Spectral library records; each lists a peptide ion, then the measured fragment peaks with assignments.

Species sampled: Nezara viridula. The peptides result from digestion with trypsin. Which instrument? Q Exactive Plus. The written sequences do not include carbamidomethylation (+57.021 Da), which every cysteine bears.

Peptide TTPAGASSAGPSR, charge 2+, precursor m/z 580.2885
mz 479.242 abund 100 [y11^2+], mz 789.387 abund 34 [y9], mz 957.477 abund 26 [y11], mz 169.098 abund 19 [int. PA], mz 661.327 abund 19 [y7], mz 860.424 abund 17 [y10], mz 141.103 abund 14 [int. PA-CO], mz 175.108 abund 13 [a2], mz 203.103 abund 11 [b2], mz 297.156 abund 8 [int. PAGA],
mz 574.296 abund 8 [y6], mz 130.087 abund 8, mz 549.271 abund 8, mz 416.226 abund 7 [y4], mz 470.238 abund 6 [y5-NH3], mz 226.120 abund 5 [int. PAG], mz 732.362 abund 5 [y8], mz 157.098 abund 5, mz 487.262 abund 4 [y5], mz 269.162 abund 4,
mz 384.188 abund 2 [int. PAGAS], mz 529.767 abund 2 [y12^2+], mz 359.205 abund 1 [y3], mz 159.077 abund 1 [int. AS]
Confidence in the match: high

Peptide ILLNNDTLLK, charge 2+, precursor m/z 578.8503
mz 86.097 abund 100 [immonium L/I], mz 199.180 abund 63 [a2], mz 930.523 abund 48 [y8], mz 227.175 abund 34 [b2], mz 817.440 abund 29 [y7], mz 120.081 abund 23, mz 737.356 abund 21, mz 306.144 abund 12, mz 147.113 abund 9 [y1], mz 581.265 abund 9,
mz 1043.609 abund 8 [y9], mz 850.438 abund 8, mz 129.103 abund 7 [y1-H2O], mz 233.165 abund 6, mz 703.398 abund 6 [y6], mz 175.119 abund 5, mz 800.420 abund 5 [y7-NH3], mz 474.329 abund 5 [y4], mz 159.076 abund 5, mz 235.108 abund 4,
mz 711.471 abund 4, mz 84.081 abund 4 [immonium K-NH3], mz 136.076 abund 4, mz 131.081 abund 4, mz 680.338 abund 4, mz 261.123 abund 3, mz 260.196 abund 3 [y2], mz 187.144 abund 3, mz 654.307 abund 3, mz 541.227 abund 3,
mz 110.072 abund 3, mz 130.086 abund 3 [y1-NH3], mz 932.517 abund 3, mz 97.387 abund 2, mz 558.243 abund 2, mz 373.281 abund 2 [y3], mz 465.766 abund 2 [y8^2+], mz 589.354 abund 2 [y5], mz 522.308 abund 2 [y9^2+], mz 244.165 abund 2,
mz 228.134 abund 2 [int. LN], mz 84.045 abund 2, mz 223.107 abund 2, mz 540.243 abund 2, mz 913.498 abund 2 [y8-NH3], mz 101.071 abund 1, mz 603.337 abund 1, mz 261.159 abund 1, mz 560.290 abund 1, mz 767.397 abund 1 [b7-NH3],
mz 784.420 abund 1 [b7], mz 828.407 abund 1, mz 229.119 abund 1, mz 671.337 abund 1, mz 318.180 abund 1, mz 450.237 abund 1, mz 197.128 abund 1, mz 211.144 abund 1, mz 233.239 abund 1, mz 636.299 abund 1
Confidence in the match: high

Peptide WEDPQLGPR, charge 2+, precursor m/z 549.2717
mz 667.387 abund 100 [y6], mz 159.092 abund 41 [immonium W], mz 782.414 abund 37 [y7], mz 170.060 abund 34, mz 200.139 abund 33, mz 86.097 abund 27 [immonium L/I], mz 911.456 abund 20 [y8], mz 299.102 abund 19, mz 216.102 abund 18, mz 329.193 abund 17 [y3],
mz 129.102 abund 15, mz 130.065 abund 14, mz 414.129 abund 14, mz 228.134 abund 11, mz 288.134 abund 10 [a2], mz 396.118 abund 10, mz 132.081 abund 9, mz 868.442 abund 9, mz 316.128 abund 9 [b2], mz 540.759 abund 9 [precursor-NH3^2+],
mz 769.369 abund 9, mz 271.107 abund 9, mz 334.198 abund 8 [y6^2+], mz 442.277 abund 8 [y4], mz 893.439 abund 7 [y8-H2O], mz 147.113 abund 7, mz 84.081 abund 7, mz 225.102 abund 6, mz 130.086 abund 6, mz 708.369 abund 6,
mz 196.144 abund 5, mz 623.305 abund 5, mz 570.335 abund 5 [y5], mz 84.045 abund 5 [immonium E-H2O], mz 258.146 abund 5, mz 531.755 abund 4, mz 224.139 abund 4, mz 602.323 abund 4, mz 272.172 abund 4 [y2], mz 101.071 abund 4 [immonium Q],
mz 353.182 abund 4, mz 102.055 abund 4 [immonium E], mz 226.118 abund 4 [int. PQ], mz 175.119 abund 4 [y1], mz 431.155 abund 3 [b3], mz 966.457 abund 3, mz 253.096 abund 3, mz 136.075 abund 3, mz 215.138 abund 3, mz 772.429 abund 3,
mz 183.112 abund 3, mz 110.072 abund 3, mz 327.202 abund 3, mz 243.111 abund 3, mz 150.058 abund 3, mz 650.362 abund 3 [y6-NH3], mz 243.134 abund 3, mz 276.155 abund 2, mz 120.081 abund 2, mz 639.239 abund 2 [b5-NH3],
mz 88.040 abund 2 [immonium D], mz 532.247 abund 2, mz 201.123 abund 2, mz 347.191 abund 2
Confidence in the match: high

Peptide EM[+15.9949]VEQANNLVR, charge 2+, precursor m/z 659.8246
mz 259.074 abund 100 [b2-H2O], mz 943.494 abund 83 [y8], mz 814.451 abund 82 [y7], mz 686.392 abund 78 [y6], mz 1042.562 abund 66 [y9], mz 358.142 abund 50 [b3-H2O], mz 277.085 abund 50 [b2], mz 615.355 abund 40 [y5], mz 175.119 abund 32 [y1], mz 330.147 abund 31,
mz 195.076 abund 23, mz 196.060 abund 22, mz 274.187 abund 21 [y2], mz 797.427 abund 17 [y7-NH3], mz 229.118 abund 17 [int. VE], mz 213.087 abund 17 [b2-CH4SO], mz 487.185 abund 16 [b4-H2O], mz 167.081 abund 15, mz 501.313 abund 14 [y4], mz 926.470 abund 14 [y8-NH3],
mz 376.152 abund 13 [b3], mz 925.481 abund 12 [y8-H2O], mz 387.270 abund 10 [y3], mz 185.092 abund 8, mz 357.176 abund 7 [int. VEQ], mz 266.149 abund 6, mz 102.055 abund 6 [a1], mz 398.723 abund 5, mz 1025.536 abund 5 [y9-NH3], mz 423.189 abund 5,
mz 686.285 abund 5 [b6-H2O], mz 615.245 abund 5 [b5-H2O], mz 240.098 abund 5 [int. EQ-H2O], mz 258.108 abund 4 [int. EQ], mz 669.368 abund 4 [y6-NH3], mz 908.453 abund 4, mz 598.328 abund 4 [y5-NH3], mz 231.079 abund 4, mz 618.819 abund 4, mz 796.436 abund 4,
mz 312.155 abund 4 [b3-CH4SO], mz 1027.451 abund 3 [b9-H2O], mz 178.049 abund 3, mz 505.195 abund 3 [b4], mz 463.738 abund 3 [y8-NH3^2+], mz 294.145 abund 3, mz 459.190 abund 3, mz 186.124 abund 3, mz 909.445 abund 3, mz 201.123 abund 3 [int. VE-CO],
mz 610.308 abund 3, mz 513.271 abund 3 [y9-NH3^2+], mz 821.359 abund 3, mz 166.052 abund 2, mz 407.730 abund 2 [y7^2+], mz 413.213 abund 2 [int. ANNL], mz 214.119 abund 2, mz 1024.557 abund 2 [y9-H2O], mz 348.157 abund 2 [a3], mz 330.184 abund 2,
mz 101.071 abund 1 [immonium Q], mz 219.116 abund 1, mz 1007.529 abund 1, mz 504.208 abund 1 [int. M[+15.9949]VEQ]
Confidence in the match: high

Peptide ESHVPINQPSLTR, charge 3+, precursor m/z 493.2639
mz 573.335 abund 100 [y5], mz 129.102 abund 97, mz 858.491 abund 57, mz 244.165 abund 53, mz 147.113 abund 47, mz 485.284 abund 41, mz 453.206 abund 30 [b4], mz 130.086 abund 30, mz 744.449 abund 28, mz 250.118 abund 27,
mz 727.398 abund 26, mz 136.076 abund 26, mz 476.282 abund 24 [y4], mz 354.139 abund 22 [b3], mz 309.174 abund 20, mz 287.171 abund 19 [y5^2+], mz 435.198 abund 19 [b4-H2O], mz 110.071 abund 17 [immonium H], mz 398.709 abund 16, mz 183.149 abund 16,
mz 175.119 abund 16 [y1], mz 278.114 abund 15, mz 631.362 abund 15, mz 226.118 abund 14, mz 260.196 abund 14, mz 336.130 abund 13 [b3-H2O], mz 390.702 abund 13, mz 663.345 abund 13 [b6], mz 218.149 abund 12, mz 276.167 abund 11 [y2],
mz 407.156 abund 10, mz 684.366 abund 10 [y6-NH3], mz 486.218 abund 10, mz 840.481 abund 10, mz 235.120 abund 10, mz 389.251 abund 10 [y3], mz 614.314 abund 9, mz 586.267 abund 9, mz 796.411 abund 9, mz 550.260 abund 9 [b5],
mz 228.134 abund 8, mz 869.464 abund 8, mz 710.371 abund 8, mz 841.472 abund 8, mz 211.144 abund 7, mz 373.281 abund 7, mz 809.378 abund 7, mz 372.176 abund 7, mz 132.077 abund 7, mz 597.292 abund 6,
mz 120.081 abund 6, mz 116.071 abund 6, mz 777.388 abund 6 [b7], mz 248.159 abund 6, mz 645.336 abund 6 [b6-H2O], mz 226.082 abund 6, mz 585.271 abund 6, mz 599.304 abund 6, mz 161.092 abund 6, mz 226.155 abund 6,
mz 502.323 abund 6, mz 342.193 abund 6 [y6-H2O^2+], mz 407.205 abund 6, mz 425.214 abund 5 [a4]
Confidence in the match: high